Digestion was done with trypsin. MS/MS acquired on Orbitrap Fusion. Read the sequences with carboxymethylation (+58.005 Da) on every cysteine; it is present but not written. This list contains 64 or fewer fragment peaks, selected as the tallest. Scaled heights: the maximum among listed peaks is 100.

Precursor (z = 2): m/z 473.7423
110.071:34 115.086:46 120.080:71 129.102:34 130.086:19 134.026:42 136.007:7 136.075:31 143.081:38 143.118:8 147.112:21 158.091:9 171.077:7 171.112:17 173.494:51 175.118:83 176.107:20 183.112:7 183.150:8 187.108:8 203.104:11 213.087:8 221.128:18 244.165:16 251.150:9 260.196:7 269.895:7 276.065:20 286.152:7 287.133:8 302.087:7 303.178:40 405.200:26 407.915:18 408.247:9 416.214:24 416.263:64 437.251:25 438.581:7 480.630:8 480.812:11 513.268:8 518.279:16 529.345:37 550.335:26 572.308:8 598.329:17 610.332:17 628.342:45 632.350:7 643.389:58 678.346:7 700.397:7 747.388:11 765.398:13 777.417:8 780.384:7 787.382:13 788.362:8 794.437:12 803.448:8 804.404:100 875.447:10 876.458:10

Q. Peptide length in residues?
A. 8 amino acid residues.

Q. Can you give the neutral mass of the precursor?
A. That works out to 945.470 Da: (m/z − 1.00728) × 2.

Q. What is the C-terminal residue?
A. R, that is, arginine.

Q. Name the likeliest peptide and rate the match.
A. AACNLLQR, probability 99%

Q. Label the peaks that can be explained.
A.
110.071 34 ?
115.086 46 a2
120.080 71 ?
129.102 34 ?
130.086 19 ?
134.026 42 ?
136.007 7 ?
136.075 31 ?
143.081 38 b2
143.118 8 ?
147.112 21 ?
158.091 9 y1-17
171.077 7 ?
171.112 17 ?
173.494 51 ?
175.118 83 y1
176.107 20 ?
183.112 7 ?
183.150 8 ?
187.108 8 ?
203.104 11 ?
213.087 8 ?
221.128 18 ?
244.165 16 ?
251.150 9 ?
260.196 7 ?
269.895 7 ?
276.065 20 ?
286.152 7 y2-17
287.133 8 ?
302.087 7 ?
303.178 40 y2
405.200 26 ?
407.915 18 ?
408.247 9 ?
416.214 24 ?
416.263 64 y3
437.251 25 ?
438.581 7 ?
480.630 8 ?
480.812 11 ?
513.268 8 ?
518.279 16 ?
529.345 37 y4
550.335 26 ?
572.308 8 ?
598.329 17 ?
610.332 17 ?
628.342 45 ?
632.350 7 ?
643.389 58 y5
678.346 7 ?
700.397 7 ?
747.388 11 ?
765.398 13 ?
777.417 8 ?
780.384 7 ?
787.382 13 y6-17
788.362 8 ?
794.437 12 ?
803.448 8 ?
804.404 100 y6
875.447 10 y7
876.458 10 y7 13C

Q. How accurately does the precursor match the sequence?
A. m/z (calc) = 473.7424; error = -0.2 ppm.